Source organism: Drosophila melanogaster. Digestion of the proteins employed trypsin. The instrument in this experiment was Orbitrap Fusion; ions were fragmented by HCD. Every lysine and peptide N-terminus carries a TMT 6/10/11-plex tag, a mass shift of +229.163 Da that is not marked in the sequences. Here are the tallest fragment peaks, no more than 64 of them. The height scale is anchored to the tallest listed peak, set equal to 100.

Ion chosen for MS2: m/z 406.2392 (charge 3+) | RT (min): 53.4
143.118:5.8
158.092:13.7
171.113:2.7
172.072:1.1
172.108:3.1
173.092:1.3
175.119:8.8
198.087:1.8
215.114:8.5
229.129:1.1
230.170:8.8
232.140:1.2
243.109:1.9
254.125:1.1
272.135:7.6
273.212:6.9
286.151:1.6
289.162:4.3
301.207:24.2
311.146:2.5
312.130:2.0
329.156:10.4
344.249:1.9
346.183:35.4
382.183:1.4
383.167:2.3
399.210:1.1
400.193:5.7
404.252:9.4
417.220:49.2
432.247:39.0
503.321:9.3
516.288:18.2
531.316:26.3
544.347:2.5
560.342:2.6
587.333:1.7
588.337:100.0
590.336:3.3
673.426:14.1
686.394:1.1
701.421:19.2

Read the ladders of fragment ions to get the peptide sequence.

A precursor at m/z 406.2392 with charge 3+ means a neutral mass of 1215.696 Da.

Series: y; read from: C-terminus; start: water plus a proton (19.018):
y1 175.119: +156.101 = R
y2 232.140: +57.021 = G
y3 289.162: +57.022 = G
y4 346.183: +57.021 = G
y5 417.220: +71.037 = A
y6 516.288: +99.068 = V
y8 686.394: +170.106 = a gap, perhaps A + V, or G + L/I
MH+ exceeds the last y ion by 530.31, corresponding to residues not identified by this step

b series read N-terminus first; origin at a proton (1.007):
b1 301.207: +300.200 = A with the terminal +229.16
b2 432.247: +131.040 = M
b3 531.316: +99.069 = V
b4 588.337: +57.021 = G
b5 701.421: +113.084 = L/I

The matched sequence, AMVGIVAGGGR, has a theoretical mass of 1215.696 Da. Telling L from I takes more than these masses.

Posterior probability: 99%
Assignments:
int. GI-CO: 143.12
y1-NH3: 158.09
int. GI: 171.11
int. GGG: 172.07
y1: 175.12
y2-NH3: 215.11
cleaved tag: 230.17
y2: 232.14
int. AGGG: 243.11
y3-NH3: 272.14
a1: 273.21
y3: 289.16
b1: 301.21
y4-NH3: 329.16
y4: 346.18
y5-NH3: 400.19
a2: 404.25
y5: 417.22
b2: 432.25
a3: 503.32
y6: 516.29
b3: 531.32
a4: 560.34
b4: 588.34
a5: 673.43
y8: 686.39
b5: 701.42